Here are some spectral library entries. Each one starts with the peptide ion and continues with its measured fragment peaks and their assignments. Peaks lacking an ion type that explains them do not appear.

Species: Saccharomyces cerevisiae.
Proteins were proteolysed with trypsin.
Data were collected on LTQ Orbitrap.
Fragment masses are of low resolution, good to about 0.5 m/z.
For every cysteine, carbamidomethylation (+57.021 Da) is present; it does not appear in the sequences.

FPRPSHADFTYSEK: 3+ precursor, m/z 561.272
361.91 [842] [b_6(2+)]
383.23 [220] [b_3-H2O]
397.45 [626] [b_7(2+)]
454.76 [601] [b_8(2+)]
528.29 [198] [b_9(2+)]
549.71 [1000] [y_9(2+)]
579.03 [200] [b_10(2+)]
660.22 [204] [b_11(2+)]
722.46 [187] [b_6]
768.30 [598] [b_13(2+) or y_13(2+)]
774.39 [445] [y_6]
775.37 [162] [y_6 13C]
889.28 [566] [y_7]
890.37 [260] [y_7 13C]
960.36 [503] [y_8]
961.43 [266] [y_8 13C]
Chance of being right: 0.99

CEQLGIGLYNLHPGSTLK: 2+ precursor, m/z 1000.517
602.31 [970] [y_6]
739.31 [418] [y_7]
740.47 [104] [y_7 13C]
792.14 [85] [y_15(2+)]
852.55 [102] [y_8]
855.99 [173] [y_16(2+)]
871.22 [120] [b_8]
927.29 [74] [b_17(2+)]
966.42 [336] [y_9]
1016.49 [88] [b_9-H2O]
1129.37 [403] [y_10]
1242.67 [162] [y_11]
1261.50 [143] [b_11]
1281.51 [96] [y_12-H2O]
1299.66 [1000] [y_12]
1300.78 [165] [y_12 13C]
1381.56 [207] [b_12-NH3]
1398.58 [955] [b_12]
1399.73 [270] [b_12 13C]
1469.71 [507] [y_14]
1470.87 [120] [y_14 13C]
1582.92 [105] [y_15]
Chance of being right: 0.99